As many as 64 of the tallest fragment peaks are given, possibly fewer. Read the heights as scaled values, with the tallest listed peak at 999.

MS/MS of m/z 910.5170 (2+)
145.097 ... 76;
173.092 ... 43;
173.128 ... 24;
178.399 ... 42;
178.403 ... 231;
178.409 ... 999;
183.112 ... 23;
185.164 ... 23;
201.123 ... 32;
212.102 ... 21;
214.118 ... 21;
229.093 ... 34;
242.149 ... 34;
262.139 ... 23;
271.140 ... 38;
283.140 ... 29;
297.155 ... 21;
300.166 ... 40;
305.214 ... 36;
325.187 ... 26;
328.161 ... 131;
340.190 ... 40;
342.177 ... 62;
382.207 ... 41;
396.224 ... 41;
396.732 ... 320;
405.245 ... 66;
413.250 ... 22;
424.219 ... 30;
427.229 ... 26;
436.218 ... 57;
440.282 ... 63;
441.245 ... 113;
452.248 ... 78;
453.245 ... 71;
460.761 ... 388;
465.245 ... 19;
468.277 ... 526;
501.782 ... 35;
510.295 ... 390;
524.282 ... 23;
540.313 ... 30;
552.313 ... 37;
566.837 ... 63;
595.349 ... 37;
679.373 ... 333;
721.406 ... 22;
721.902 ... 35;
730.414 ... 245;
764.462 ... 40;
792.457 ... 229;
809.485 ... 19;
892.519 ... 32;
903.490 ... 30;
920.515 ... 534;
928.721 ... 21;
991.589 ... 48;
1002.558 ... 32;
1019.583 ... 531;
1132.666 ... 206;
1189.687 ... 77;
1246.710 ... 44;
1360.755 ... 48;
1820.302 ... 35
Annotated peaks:
- 262.139: y3
- 468.277: b1
- 679.373: b3
- 792.457: b4
- 920.515: b5
- 1019.583: b6
- 1132.666: b7
- 1189.687: b8
- 1246.710: b9
- 1360.755: b10
- 903.490: b5-NH3
- 1002.558: b6-NH3
- 440.282: a1
- 764.462: a4
- 892.519: a5
- 991.589: a6
- 229.093: int GGN
- 271.140: int GNV
- 325.187: int PNL
- 328.161: int GGNV
- 342.177: int IGGN
- 453.245: int PNLQ
- 552.313: int PNLQV
- 305.214: whole tag
Proposed peptides:
  [+304.2071]-YPNLQVIGGNVVTAA, secure
Mods: a TMTpro tag on the N-terminus
Precursor error: +1.7 ppm
Bond coverage: 10 of 14
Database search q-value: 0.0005
Species: Homo sapiens
Measured neutral mass: 1819.019 Da
Specificity: one end was not made by the enzyme

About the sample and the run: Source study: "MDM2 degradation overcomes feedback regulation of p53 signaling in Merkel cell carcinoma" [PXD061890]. The material is from Homo sapiens. The sample was digested using trypsin. The instrument in this experiment was Orbitrap Fusion Lumos; ions were fragmented by HCD.